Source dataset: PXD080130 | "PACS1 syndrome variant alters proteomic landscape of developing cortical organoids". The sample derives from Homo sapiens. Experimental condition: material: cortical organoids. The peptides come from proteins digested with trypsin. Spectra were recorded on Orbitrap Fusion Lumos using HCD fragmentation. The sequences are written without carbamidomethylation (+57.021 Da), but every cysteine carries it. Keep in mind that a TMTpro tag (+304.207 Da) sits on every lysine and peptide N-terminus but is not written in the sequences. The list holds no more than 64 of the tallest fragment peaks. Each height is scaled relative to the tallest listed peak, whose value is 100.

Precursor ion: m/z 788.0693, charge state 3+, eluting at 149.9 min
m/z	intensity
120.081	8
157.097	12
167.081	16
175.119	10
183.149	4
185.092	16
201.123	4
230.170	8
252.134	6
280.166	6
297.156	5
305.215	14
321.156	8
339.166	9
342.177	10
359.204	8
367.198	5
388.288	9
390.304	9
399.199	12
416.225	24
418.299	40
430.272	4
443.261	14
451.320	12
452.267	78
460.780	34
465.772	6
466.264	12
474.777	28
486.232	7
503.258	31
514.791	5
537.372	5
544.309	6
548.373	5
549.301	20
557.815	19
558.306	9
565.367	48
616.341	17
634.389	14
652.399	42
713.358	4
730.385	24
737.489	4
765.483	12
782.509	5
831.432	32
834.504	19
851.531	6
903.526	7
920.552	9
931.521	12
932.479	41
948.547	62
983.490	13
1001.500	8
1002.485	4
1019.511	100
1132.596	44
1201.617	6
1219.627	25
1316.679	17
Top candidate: LFSLS[+79.9663]NPSLSTTNLSGPSR [99%]
Modified residues: phosphorylation on S5 | Molecular formula: C93[13C]7H166N25[15N]2O36P | Monoisotopic mass: 2361.1902 Da | Share of listed intensity explained: 68% | Source protein: CREB-regulated transcription coactivator 3 (CRTC3, Q6UUV7) | Residues: 366-384 | Observed mass: 2361.186 Da | Order not fixed by the main ion series: S10-T11, P17-S18
Ions assigned: [(175.119, "y1 +R"), (359.204, "y3 +PS"), (416.225, "y4 +G"), (503.258, "y5 +S"), (252.134, "y5^2"), (616.341, "y6 +L"), (730.385, "y7 +N"), (831.432, "y8 +T"), (1019.511, "y10 +ST"), (1132.596, "y11 +L"), (1219.627, "y12 +S"), (1316.679, "y13 +P"), (418.299, "b1 +L"), (565.367, "b2 +F"), (652.399, "b3 +S"), (765.483, "b4 +L"), (932.479, "b5 +S[+79.9663]"), (342.177, "y3-NH3"), (399.199, "y4-NH3"), (486.232, "y5-NH3"), (713.358, "y7-NH3"), (1001.500, "y10-H2O"), (1002.485, "y10-NH3"), (1201.617, "y12-H2O"), (634.389, "b3-H2O"), (834.504, "b5-H3PO4"), (948.547, "b6-H3PO4"), (390.304, "a1"), (537.372, "a2"), (737.489, "a4"), (157.097, "internal PS-CO"), (167.081, "internal PS-H2O"), (185.092, "internal PS"), (201.123, "internal SL"), (120.081, "immonium F"), (305.215, "intact tag")]